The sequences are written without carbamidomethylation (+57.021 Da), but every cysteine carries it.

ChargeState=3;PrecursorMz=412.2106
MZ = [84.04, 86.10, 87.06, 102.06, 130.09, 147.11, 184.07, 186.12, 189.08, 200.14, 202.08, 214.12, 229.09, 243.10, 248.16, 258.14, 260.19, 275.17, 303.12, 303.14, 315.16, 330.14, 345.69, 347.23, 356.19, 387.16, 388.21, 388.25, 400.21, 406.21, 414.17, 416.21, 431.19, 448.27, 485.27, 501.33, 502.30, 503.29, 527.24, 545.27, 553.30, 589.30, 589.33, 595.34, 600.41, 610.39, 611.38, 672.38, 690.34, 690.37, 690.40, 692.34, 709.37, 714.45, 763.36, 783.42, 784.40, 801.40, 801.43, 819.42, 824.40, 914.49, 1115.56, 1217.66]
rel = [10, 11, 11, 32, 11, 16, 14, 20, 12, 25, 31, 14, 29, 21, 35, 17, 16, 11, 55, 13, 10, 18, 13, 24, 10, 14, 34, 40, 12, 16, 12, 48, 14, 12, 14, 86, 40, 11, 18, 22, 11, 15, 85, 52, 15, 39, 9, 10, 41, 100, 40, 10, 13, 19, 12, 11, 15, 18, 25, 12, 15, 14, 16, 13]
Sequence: TSNIETSNQIK, probability 0.99
Backbone bonds with an ion: 9 of 10 | Protein match: DUF874 family protein (EC574_04685, A0A438ZIH8) | Position in protein: 131-141 | Residues whose order the peaks leave open: T1-S2
Peak identities: 147.11 (y(1)+), 260.19 (y(2)+), 388.25 (y(3)+), 502.30 (y(4)+), 589.33 (y(5)+), 690.37 (y(6)+), 345.69 (y(6)++), 819.42 (y(7)+), 189.08 (b(2)+), 303.12 (b(3)+), 416.21 (b(4)+), 485.27 (y(4)-NH3+), 672.38 (y(6)-H2O+), 801.40 (y(7)-H2O+), 914.49 (y(8)-H2O+), 1115.56 (y(10)-H2O+), 527.24 (b(5)-H2O+), 388.21 (a(4)+), 406.21 (prec-H2O+++), 315.16 (int. SNI), 330.14 (int. SNQ), 356.19 (int. NQI), 431.19 (int. TSNQ), 86.10 (imm L/I)

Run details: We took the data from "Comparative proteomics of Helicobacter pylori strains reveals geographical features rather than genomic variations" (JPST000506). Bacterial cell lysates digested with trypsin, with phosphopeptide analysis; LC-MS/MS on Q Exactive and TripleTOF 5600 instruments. Conditions of this sample: organism: Helicobacter pylori. Digestion was done with trypsin.